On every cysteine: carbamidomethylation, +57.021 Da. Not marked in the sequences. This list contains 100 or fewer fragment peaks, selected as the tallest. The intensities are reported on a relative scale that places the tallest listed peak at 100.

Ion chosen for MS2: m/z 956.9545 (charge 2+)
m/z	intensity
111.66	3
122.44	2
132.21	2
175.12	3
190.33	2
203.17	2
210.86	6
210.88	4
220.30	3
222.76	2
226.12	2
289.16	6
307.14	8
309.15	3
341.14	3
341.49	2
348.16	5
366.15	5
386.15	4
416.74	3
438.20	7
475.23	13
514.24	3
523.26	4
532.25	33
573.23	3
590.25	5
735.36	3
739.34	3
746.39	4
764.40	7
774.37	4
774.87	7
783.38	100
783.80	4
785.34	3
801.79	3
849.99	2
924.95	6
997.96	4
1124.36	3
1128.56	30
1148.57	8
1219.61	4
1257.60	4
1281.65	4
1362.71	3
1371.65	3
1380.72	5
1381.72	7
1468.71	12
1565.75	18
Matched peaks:
y1: 175.12
y2: 289.16
PPN internal: 309.15
PNE internal: 341.14
b3: 348.16
PPNE internal: 438.20
y4: 475.23
y5-NH3: 573.23
y5: 590.25
y14-H2O 2+: 774.37
y14-NH3 2+: 774.87
y14 2+: 783.38
b7: 785.34
y10: 1128.56
y11: 1257.60
y12: 1371.65
y13: 1468.71
y14: 1565.75
Match: LSM(ox)PPNEPLTNIDGENR 99%
PTMs: oxidation on M3
Formula: C79H129N23O30S
Mass error: -2.7 ppm
Explained intensity: 59%
Bond coverage: 9 of 16
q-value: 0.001
From protein: Multifunctional fusion protein (LOC116293545, A0A6P8HW32)
Position in protein: 21-37
Observed mass: 1911.894 Da
Peptide ends: one end was not made by the enzyme
Order not shown by the fragments: L1-M3, P8-I12, G14-E15

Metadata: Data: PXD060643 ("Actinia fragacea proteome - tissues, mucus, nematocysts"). Sample species: Actinia fragacea. Recorded for this sample: material: nematocysts; extract: SDT buffer protein extract, trypsin digest. Digest: trypsin. The peptides were measured on Q Exactive HF.